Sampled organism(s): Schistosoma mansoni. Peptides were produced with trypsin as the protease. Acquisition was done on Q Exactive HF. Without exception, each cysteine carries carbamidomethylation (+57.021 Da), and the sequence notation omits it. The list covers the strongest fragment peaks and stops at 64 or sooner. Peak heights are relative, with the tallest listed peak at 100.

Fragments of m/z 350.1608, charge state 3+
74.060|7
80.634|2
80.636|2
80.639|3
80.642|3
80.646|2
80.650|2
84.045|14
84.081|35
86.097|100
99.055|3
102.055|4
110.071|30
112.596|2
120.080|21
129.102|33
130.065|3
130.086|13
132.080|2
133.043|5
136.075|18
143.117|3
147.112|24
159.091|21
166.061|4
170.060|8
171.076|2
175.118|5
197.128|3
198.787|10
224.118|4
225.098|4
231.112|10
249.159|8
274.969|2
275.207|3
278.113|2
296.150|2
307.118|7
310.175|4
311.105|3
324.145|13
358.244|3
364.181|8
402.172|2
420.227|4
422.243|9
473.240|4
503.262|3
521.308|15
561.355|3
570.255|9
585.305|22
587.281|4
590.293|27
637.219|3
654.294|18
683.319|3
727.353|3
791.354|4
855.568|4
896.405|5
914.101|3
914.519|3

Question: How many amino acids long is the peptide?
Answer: Its length is 8 residues.

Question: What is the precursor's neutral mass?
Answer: 1047.461 Da. Working: subtract the proton mass 1.00728 from the m/z, then multiply by 3.

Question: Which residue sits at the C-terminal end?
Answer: That is lysine (K).

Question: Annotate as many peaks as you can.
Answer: [(147.112, "y1 +K"), (74.060, "y1^2"), (420.227, "y3 +CL"), (654.294, "y5 +SM(ox)"), (791.354, "y6 +H"), (129.102, "y1-H2O"), (130.086, "y1-NH3"), (503.262, "y4-CH4SO"), (590.293, "y5-CH4SO"), (727.353, "y6-CH4SO"), (84.081, "immonium K-NH3"), (86.097, "immonium L/I"), (110.071, "immonium H"), (133.043, "immonium C(cam)"), (159.091, "immonium W")]

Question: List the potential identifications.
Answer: AWHSM(ox)CLK 0.98

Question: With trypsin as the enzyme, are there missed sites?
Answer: None.

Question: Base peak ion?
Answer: The ion immonium L/I accounts for m/z 86.097: the immonium ion of leucine or isoleucine.

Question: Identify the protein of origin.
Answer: Putative crp1/csrp1/crip1 (G4VJG3), residues 25 to 32.

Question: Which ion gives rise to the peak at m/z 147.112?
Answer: The signal at m/z 147.112 corresponds to y1, namely the last residue (K), charge 1+.